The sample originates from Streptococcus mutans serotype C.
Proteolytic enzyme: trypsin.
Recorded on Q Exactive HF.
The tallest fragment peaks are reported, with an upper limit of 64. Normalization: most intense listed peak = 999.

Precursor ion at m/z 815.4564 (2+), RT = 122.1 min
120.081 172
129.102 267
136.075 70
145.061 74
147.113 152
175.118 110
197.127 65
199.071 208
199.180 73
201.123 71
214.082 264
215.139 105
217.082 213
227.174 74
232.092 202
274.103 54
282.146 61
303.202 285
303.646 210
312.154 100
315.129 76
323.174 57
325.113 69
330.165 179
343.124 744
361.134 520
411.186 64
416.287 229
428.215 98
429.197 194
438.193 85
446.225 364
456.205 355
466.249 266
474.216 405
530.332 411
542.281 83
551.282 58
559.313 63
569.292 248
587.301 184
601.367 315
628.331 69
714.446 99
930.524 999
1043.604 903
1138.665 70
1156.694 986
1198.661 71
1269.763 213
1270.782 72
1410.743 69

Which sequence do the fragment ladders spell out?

Charge 2+ and m/z 815.4564 put the neutral mass of the precursor at 1628.898 Da.

Series: y; read from: C-terminus; start: water plus a proton (19.018):
y1 147.113: +128.095 = K
y ion 303.202: +156.089 = maybe R, or G + V; order not shown
y ion 416.287: +113.085 = L/I
y ion 530.332: +114.045 = N
y ion 601.367: +71.035 = A
y ion 714.446: +113.079 = L/I
y ion 930.524: +216.078 = maybe D + T, or E + S; order not shown
y ion 1043.604: +113.080 = L/I
y ion 1156.694: +113.090 = L/I
y ion 1269.763: +113.069 = L/I
Step from the last y ion to MH+: 360.14 = a gap, not read here

b-ion ladder, read starting at the N-terminus, from a single proton (1.007):
b2 145.061: +144.054 = maybe G + S; order not shown
b3 232.092: +87.031 = S
b4 361.134: +129.042 = E
b5 474.216: +113.082 = L/I
b6 587.301: +113.085 = L/I

Result: [gap 144.054]SELLL[gap 216.078]LANL[gap 156.089]K, incomplete where a mass is shown. L = Leu or Ile.

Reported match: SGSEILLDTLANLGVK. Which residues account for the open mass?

144.054 = SG (calculated 144.053)
216.078 = DT (calculated 216.075)
156.089 = GV (calculated 156.090)
Whole peptide: calculated 1628.899 Da, measured 1628.898.

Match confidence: high
Peaks accounted for: 129.102: y1-H2O | 145.061: b2 | 147.113: y1 | 197.127: internal TL-H2O | 199.071: internal SE-H2O | 199.180: internal IL-CO | 214.082: b3-H2O | 215.139: internal TL | 217.082: internal SE | 227.174: internal IL | 232.092: b3 | 274.103: internal GSE | 303.202: y3 | 312.154: internal SEI-H2O | 330.165: internal SEI | 343.124: b4-H2O | 361.134: b4 | 416.287: y4 | 446.225: a5 | 456.205: b5-H2O | 474.216: b5 | 530.332: y5 | 569.292: b6-H2O | 587.301: b6 | 601.367: y6 | 714.446: y7 | 930.524: y9 | 1043.604: y10 | 1138.665: y11-H2O | 1156.694: y11 | 1269.763: y12